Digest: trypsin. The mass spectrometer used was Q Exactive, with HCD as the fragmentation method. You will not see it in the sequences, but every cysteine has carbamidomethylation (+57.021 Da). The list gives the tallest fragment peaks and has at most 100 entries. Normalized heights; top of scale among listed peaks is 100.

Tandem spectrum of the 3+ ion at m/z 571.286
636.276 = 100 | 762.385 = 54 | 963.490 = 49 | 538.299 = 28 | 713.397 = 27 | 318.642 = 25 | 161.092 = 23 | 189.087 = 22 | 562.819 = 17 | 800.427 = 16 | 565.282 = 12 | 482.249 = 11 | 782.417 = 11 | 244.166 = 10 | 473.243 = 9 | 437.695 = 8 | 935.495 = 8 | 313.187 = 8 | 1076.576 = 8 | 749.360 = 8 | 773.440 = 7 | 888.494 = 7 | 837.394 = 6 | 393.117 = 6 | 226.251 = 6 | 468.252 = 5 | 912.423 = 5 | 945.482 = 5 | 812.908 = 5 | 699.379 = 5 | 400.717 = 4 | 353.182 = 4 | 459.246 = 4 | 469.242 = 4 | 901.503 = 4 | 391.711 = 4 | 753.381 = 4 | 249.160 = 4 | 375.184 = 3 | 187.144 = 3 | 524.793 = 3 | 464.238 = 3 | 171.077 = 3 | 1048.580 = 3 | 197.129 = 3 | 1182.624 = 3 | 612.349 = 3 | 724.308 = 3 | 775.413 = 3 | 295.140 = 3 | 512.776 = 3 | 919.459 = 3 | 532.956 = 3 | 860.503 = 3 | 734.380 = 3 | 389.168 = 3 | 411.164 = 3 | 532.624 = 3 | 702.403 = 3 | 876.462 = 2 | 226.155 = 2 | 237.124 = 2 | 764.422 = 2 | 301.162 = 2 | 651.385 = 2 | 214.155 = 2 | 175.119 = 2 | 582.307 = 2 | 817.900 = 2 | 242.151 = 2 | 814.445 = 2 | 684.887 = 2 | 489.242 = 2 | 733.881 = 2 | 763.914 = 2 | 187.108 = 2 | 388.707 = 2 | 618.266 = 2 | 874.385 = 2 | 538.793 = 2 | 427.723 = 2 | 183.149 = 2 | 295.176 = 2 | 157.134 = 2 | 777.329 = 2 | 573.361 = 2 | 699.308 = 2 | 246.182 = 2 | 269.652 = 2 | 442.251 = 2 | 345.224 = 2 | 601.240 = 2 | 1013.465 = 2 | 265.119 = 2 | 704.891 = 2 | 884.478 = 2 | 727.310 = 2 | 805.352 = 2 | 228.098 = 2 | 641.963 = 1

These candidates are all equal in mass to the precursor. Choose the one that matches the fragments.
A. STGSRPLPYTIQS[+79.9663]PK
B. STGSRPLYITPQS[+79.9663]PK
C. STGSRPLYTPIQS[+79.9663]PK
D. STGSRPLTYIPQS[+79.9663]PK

Best fit: D
How many b and y ions does each candidate match? 9 for A, 13 for B, 13 for C and 20 for D.

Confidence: 99%
Annotation:
mz,ion
161.092,a2
171.077,b2-H2O
189.087,b2
226.155,y2-H2O
228.098,b3-H2O
237.124,int TY-CO
244.166,y2
265.119,int TY
269.652,y5-H3PO4^2+
301.162,int GSR
313.187,y3-H3PO4
318.642,y5^2+
375.184,y6^2+
391.711,b8-H2O^2+
393.117,int PQS[+79.9663]
400.717,b8^2+
411.164,y3
473.243,b9-H2O^2+
482.249,b9^2+
489.242,b5
538.299,y5-H3PO4
538.793,b10^2+
565.282,parent-H2O^3+
618.266,y5-H2O
636.276,y5
651.385,y6-H3PO4
684.887,y12-H3PO4^2+
699.379,b7
713.397,y13-H3PO4^2+
733.881,y12^2+
734.380,b14-H3PO4^2+
749.360,y6
753.381,y13-H2O^2+
762.385,y13^2+
763.914,y14-H3PO4^2+
764.422,y14-H3PO4^2+ iso1
782.417,b8-H2O
800.427,b8
812.908,y14^2+
814.445,y7-H3PO4
912.423,y7
935.495,a9
945.482,b9-H2O
963.490,b9
1013.465,y8
1048.580,a10
1076.576,b10